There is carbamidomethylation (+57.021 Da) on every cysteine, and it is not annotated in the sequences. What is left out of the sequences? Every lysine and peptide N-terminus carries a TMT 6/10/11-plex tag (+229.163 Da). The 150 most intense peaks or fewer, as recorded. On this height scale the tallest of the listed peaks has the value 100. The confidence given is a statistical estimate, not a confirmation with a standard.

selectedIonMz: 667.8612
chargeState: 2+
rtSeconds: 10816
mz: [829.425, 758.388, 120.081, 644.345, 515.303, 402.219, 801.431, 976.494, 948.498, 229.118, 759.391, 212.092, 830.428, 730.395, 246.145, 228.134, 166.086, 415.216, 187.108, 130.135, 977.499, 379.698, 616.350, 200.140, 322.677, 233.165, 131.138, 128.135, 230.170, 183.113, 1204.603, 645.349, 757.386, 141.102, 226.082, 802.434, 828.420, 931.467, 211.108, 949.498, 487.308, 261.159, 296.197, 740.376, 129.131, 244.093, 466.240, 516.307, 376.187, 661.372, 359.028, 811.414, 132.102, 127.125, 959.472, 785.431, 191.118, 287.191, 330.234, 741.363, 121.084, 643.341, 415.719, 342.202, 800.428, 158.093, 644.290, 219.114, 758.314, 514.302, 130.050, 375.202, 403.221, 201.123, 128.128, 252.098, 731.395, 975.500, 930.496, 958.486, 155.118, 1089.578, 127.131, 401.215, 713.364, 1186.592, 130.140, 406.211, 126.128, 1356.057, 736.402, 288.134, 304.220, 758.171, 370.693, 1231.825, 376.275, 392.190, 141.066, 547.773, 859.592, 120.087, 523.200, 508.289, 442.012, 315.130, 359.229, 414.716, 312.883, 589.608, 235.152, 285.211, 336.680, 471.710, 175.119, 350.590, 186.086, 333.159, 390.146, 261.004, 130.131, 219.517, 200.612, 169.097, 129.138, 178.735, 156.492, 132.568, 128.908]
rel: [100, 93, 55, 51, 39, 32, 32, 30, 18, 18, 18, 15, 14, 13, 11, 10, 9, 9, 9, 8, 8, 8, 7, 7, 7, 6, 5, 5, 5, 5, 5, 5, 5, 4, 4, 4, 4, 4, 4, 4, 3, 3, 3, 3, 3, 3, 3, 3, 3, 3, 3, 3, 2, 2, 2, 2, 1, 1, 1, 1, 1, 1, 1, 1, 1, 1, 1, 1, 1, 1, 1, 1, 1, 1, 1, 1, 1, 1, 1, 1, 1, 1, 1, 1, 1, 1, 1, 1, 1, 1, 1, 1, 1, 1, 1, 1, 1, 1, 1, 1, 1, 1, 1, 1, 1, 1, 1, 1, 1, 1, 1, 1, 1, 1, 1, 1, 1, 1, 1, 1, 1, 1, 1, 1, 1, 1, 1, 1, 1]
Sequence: GDLENAFLNL
Posterior probability: 99%
PTMs: only the fixed ones
Elemental formula: C57[13C]4H96N13[15N]O19
Monoisotopic mass: 1333.7081 Da
Precursor mass error: -0.2 ppm
Intensity explained: 81%
Neutral mass: 1333.708 Da
Peptide ends: one end was not made by the enzyme
Fragment ions: imm(F) (120.081) | imm(F) isotope (121.084) | reporter ion (126.128) | reporter ion (127.125) | reporter ion (127.131) | reporter ion (128.128) | reporter ion (128.135) | reporter ion (129.131) | reporter ion (129.138) | reporter ion (130.131) | reporter ion (130.135) | reporter ion (130.140) | reporter ion (131.138) | y1 (132.102) | internal NA-CO (158.093) | internal NA (186.086) | internal AF-CO (191.118) | internal AF (219.114) | internal EN-H2O (226.082) | y2-H2O (228.134) | y2-NH3 (229.118) | cleaved tag (230.170) | internal FL-CO (233.165) | internal EN (244.093) | y2 (246.145) | internal FL (261.159) | b1 (287.191) | internal ENA (315.130) | y3-NH3 (342.202) | y3 (359.229) | internal FLN (375.202) | b2 (402.219) | b2 isotope (403.221) | a3 (487.308) | b3 (515.303) | b3 isotope (516.307) | a4 (616.350) | b4 (644.345) | b4 isotope (645.349) | a5 (730.395) | a5 isotope (731.395) | b5-H2O (740.376) | b5-NH3 (741.363) | b5 (758.388) | b5 isotope (759.391) | a6 (801.431) | a6 isotope (802.434) | b6-H2O (811.414) | b6 (829.425) | b6 isotope (830.428) | a7 (948.498) | a7 isotope (949.498) | b7-H2O (958.486) | b7-NH3 (959.472) | b7 (976.494) | b7 isotope (977.499) | b8 (1089.578) | b9-NH3 (1186.592)

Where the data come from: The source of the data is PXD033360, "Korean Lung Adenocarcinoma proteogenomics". The biological source of the sample is Homo sapiens. Experimental condition: material: lung tissue; clinical group: never-smoker lung adenocarcinoma without EGFR or ALK alteration; extract: tryptic peptides, high-pH reversed-phase fraction, global proteome; fraction: 10. Protease: trypsin. Measured on Q Exactive (HCD).